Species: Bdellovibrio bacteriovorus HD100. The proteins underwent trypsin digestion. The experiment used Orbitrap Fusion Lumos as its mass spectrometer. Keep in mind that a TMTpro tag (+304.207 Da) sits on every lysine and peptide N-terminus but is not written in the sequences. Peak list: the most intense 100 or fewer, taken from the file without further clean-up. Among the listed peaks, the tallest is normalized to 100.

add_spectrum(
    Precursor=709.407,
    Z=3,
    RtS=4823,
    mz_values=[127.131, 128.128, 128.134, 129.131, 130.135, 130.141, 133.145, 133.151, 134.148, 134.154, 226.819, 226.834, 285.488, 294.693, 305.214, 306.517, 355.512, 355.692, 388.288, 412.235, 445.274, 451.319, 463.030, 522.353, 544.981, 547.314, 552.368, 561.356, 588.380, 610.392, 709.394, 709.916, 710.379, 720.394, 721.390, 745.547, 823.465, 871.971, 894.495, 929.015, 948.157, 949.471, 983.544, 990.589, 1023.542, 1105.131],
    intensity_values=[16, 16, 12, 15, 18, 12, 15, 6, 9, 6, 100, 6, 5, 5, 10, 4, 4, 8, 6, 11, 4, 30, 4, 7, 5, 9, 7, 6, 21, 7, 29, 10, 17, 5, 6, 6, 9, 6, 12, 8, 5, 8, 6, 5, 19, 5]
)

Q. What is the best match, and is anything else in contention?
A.
1. QNYLAEITSTIHK (99%)

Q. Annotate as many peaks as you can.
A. 127.13 tag reporter, 128.13 tag reporter, 128.13 tag reporter, 129.13 tag reporter, 130.14 tag reporter, 130.14 tag reporter, 133.15 tag reporter, 133.15 tag reporter, 134.15 tag reporter, 134.15 tag reporter, 294.69 y2^2+, 305.21 cleaved tag, 445.27 y5^2+, 451.32 y1, 547.31 b2, 588.38 y2, 823.47 b4, 894.50 b5, 990.59 y6, 1023.54 b6

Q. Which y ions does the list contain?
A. y1, y2, y5 and y6.

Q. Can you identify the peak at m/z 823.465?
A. The peak at m/z 823.465 is assigned to b4, which represents the first 4 residues (QNYL), charge 1+.